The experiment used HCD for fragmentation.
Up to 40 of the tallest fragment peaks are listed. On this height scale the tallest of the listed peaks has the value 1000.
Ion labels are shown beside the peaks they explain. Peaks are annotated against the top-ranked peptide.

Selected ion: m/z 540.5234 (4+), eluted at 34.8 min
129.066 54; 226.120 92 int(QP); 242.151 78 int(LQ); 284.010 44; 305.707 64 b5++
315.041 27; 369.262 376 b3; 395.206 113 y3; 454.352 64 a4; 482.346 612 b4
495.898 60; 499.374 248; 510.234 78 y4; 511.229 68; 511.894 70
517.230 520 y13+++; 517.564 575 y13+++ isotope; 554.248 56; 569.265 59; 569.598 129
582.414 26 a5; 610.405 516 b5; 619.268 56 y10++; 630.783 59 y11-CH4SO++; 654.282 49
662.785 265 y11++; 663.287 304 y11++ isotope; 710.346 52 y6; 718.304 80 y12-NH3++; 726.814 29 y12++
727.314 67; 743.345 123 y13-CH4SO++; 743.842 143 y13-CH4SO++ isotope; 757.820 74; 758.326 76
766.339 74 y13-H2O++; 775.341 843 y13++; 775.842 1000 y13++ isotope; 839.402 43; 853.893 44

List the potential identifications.
* RLVLQPQSNM[+15.9949]HETVDGYR | 99%